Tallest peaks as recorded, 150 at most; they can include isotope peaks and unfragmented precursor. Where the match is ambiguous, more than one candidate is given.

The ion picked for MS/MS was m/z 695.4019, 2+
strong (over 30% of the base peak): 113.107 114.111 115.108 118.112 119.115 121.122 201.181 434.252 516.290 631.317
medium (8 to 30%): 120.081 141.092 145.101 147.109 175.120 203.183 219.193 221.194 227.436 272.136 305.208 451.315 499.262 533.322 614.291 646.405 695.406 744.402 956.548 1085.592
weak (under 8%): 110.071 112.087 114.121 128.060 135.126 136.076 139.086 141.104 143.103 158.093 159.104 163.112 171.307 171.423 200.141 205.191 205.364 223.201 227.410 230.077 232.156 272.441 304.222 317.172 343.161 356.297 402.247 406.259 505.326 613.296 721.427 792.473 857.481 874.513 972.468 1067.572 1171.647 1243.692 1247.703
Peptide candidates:
- [+304.2054]-EVLIN[+0.9840]NINR, 99%
Molecular formula: C53[13C]7H104N17[15N]O19 | Precursor mass error: -2.7 ppm | Share of listed intensity explained: 72% | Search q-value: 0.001 | Observed mass: 1388.789 Da | Order taken from the database: I7-N8
Explained peaks:
- reporter ion, 114.11
- reporter ion, 118.11
- reporter ion, 115.11
- reporter ion, 113.11
- y4, 516.29
- reporter ion, 119.12
- reporter ion, 121.12
- b1, 434.25
- y5, 631.32
- precursor^2, 695.41
- y1, 175.12
- b3, 646.41
- b2, 533.32
- y2-NH3, 272.14
- y8, 956.55
- y4-NH3, 499.26
- y6, 744.40
- y5-NH3, 614.29
- internal N[+0.9840]N, 230.08
- imm(R-NH3), 112.09
- y7, 857.48
- b5, 874.51
- a1, 406.26
- reporter ion, 114.12
- internal IN[+0.9840]N, 343.16
- y1-NH3, 158.09
- a2, 505.33
- y3, 402.25

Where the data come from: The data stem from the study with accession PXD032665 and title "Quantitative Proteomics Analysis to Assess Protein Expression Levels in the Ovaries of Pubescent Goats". Taxon: Capra hircus. Sample conditions: strain: Anhui white goat; material: ovary; itraq mix: prepubertal and pubertal ovaries. Cleavage enzyme: trypsin. Measured on Q Exactive HF.